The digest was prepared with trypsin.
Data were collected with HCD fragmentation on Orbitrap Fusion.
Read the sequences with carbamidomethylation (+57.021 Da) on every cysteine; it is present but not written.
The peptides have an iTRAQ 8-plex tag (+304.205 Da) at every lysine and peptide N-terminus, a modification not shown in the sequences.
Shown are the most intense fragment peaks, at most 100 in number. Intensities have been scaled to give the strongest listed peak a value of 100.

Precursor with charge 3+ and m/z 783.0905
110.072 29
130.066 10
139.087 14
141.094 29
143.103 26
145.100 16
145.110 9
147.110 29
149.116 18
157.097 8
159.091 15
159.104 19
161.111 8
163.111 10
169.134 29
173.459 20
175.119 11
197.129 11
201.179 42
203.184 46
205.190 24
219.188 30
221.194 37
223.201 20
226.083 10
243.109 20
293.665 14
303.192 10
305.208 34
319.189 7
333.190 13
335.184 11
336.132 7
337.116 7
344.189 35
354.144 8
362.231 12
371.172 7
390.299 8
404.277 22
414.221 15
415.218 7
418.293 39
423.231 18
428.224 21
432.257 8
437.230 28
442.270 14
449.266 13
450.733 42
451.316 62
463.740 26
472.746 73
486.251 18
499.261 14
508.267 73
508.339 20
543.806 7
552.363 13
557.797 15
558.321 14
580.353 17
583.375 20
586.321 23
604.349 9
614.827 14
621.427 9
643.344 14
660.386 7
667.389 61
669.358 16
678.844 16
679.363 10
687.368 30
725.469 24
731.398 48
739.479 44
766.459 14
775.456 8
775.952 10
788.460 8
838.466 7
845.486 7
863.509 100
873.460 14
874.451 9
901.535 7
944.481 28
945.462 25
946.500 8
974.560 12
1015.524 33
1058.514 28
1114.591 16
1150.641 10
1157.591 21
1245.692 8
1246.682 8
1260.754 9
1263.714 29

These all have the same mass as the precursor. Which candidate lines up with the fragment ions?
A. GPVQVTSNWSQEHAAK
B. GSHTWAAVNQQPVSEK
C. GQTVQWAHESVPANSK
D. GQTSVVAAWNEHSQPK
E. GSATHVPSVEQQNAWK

Result: B, GSHTWAAVNQQPVSEK. Matched b and y ions stand at 2 for A, 22 for B, 2 for C, 2 for D and 3 for E.

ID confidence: 0.99
Explained peaks: y1 (451.316), y2 (580.353), y3 (667.389), y4 (766.459), y5 (863.509), y5++ (432.257), b1 (362.231), b2 (449.266), b3 (586.321), b3++ (293.665), b4 (687.368), b4++ (344.189), b5 (873.460), b5++ (437.230), b6 (944.481), b6++ (472.746), b7 (1015.524), b7++ (508.267), b8 (1114.591), b8++ (557.797), b9++ (614.827), b10++ (678.844), y5-H2O (845.486), b4-H2O (669.358), b4-H2O++ (335.184), b5-H2O++ (428.224), b6-H2O++ (463.740), b7-H2O++ (499.261), a3 (558.321), PV-CO internal (169.134), PV internal (197.129), NQ internal (243.109), immonium H (110.072), immonium W (159.091)